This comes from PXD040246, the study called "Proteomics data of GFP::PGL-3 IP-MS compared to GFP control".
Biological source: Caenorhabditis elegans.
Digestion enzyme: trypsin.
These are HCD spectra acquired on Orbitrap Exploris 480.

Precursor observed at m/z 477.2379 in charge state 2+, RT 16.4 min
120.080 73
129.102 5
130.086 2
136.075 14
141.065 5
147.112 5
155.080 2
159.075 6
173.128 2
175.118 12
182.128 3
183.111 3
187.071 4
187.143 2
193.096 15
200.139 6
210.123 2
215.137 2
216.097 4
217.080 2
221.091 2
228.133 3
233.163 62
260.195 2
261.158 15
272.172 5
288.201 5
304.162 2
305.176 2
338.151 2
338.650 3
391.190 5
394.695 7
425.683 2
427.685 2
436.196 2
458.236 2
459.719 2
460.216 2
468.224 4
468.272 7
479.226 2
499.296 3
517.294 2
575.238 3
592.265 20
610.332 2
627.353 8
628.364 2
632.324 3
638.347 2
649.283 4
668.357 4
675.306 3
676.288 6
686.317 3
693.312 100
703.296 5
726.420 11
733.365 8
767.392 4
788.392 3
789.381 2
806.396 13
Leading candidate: FLTNSSER
Confidence: 99%
Modifications: none
Formula: C40H64N12O15
Precursor error: -0.2 ppm
Cleavages seen: 6 of 7
Protein match: Vacuolar protein sorting-associated protein 18 homolog (vps-18, Q23194)
Protein positions: 475-482
Neutral mass: 952.461 Da
Annotation:
imm F	120.08
y1	175.12
int(LT-CO)	187.14
int(LT)	215.14
int(TN)	216.10
int(SE)	217.08
a2	233.16
b2	261.16
y2	304.16
y6-H2O^2	338.15
y6-NH3^2	338.65
y3	391.19
y7-H2O^2	394.70
b4-H2O	458.24
y4-H2O	460.22
y5-NH3	575.24
y5	592.27
y6-H2O	675.31
y6-NH3	676.29
y6	693.31
y7-H2O	788.39
y7	806.40